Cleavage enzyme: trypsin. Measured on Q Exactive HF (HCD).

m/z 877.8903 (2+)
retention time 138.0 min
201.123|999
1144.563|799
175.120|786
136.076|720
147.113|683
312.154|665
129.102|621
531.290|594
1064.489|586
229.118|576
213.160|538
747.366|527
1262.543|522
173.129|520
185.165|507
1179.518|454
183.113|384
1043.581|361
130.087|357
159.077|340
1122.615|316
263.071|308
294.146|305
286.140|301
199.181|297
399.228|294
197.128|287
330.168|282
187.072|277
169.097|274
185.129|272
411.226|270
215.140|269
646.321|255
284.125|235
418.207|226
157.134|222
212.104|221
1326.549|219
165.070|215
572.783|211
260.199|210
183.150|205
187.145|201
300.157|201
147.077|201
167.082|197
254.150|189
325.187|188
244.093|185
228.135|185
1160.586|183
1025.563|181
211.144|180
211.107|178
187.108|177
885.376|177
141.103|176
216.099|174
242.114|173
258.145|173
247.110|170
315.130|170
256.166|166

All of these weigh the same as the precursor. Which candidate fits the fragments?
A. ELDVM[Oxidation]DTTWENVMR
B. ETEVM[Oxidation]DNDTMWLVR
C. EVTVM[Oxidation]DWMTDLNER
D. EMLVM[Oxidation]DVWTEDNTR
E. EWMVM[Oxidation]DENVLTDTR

The answer is C. Tally of matched b and y ions: 1 for A, 1 for B, 10 for C, 1 for D and 1 for E.

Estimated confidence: secure
Peaks accounted for: {"175.120": "y1", "201.123": "a2", "211.107": "b2-H2O", "229.118": "b2", "312.154": "b3-H2O", "330.168": "b3", "411.226": "b4-H2O", "418.207": "y3", "531.290": "y4", "646.321": "y5", "747.366": "y6", "1064.489": "y8", "1179.518": "y9", "1326.549": "y10"}